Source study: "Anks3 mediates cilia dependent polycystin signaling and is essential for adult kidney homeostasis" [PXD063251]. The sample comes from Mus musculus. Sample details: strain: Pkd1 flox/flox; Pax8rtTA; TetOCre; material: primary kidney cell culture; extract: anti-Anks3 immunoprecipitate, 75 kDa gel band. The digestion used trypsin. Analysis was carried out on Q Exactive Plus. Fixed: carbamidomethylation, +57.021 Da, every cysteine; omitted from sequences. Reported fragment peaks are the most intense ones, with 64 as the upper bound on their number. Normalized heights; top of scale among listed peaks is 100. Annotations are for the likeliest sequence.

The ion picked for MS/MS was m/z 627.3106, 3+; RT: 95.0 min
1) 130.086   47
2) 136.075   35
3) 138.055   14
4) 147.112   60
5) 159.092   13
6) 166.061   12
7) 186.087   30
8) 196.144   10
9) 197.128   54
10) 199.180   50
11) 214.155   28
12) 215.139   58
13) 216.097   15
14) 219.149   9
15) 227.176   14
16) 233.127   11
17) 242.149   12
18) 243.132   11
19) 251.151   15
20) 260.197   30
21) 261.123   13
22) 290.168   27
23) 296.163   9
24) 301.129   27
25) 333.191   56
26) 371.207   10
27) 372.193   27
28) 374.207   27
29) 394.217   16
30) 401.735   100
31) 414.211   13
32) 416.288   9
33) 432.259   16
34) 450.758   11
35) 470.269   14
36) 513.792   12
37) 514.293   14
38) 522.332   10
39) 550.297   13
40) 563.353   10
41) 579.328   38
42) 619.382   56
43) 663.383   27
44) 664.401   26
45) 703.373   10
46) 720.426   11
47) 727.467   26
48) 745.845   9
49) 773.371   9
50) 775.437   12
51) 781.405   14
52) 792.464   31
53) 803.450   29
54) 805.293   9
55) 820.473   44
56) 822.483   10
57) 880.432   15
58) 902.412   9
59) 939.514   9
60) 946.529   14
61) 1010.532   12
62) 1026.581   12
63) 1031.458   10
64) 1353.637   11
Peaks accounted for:
mz,ion
147.11,y1 +K
522.33,y4 +YLV
619.38,y5 +P
720.43,y6 +T
1353.64,y11
745.85,y12 2+ +H
227.18,b2 +II
773.37,b6
902.41,b7 +E
1031.46,b8 +E
130.09,y1-NH3
199.18,a2
374.21,internal PYL
136.08,imm(Y)
Match: IIYHMDEEETPYLVK (confidence 0.98)
Modified residues: none; Chemical formula: C86H130N18O27S; Precursor error: +1.4 ppm; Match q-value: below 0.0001; Protein: Segment polarity protein dishevelled homolog DVL-1 (Dvl1, P51141); Residues: 6-20; Species: Mus musculus; Precursor neutral mass: 1878.910 Da; Stretches of unproven order: M5-D6, Y12-V14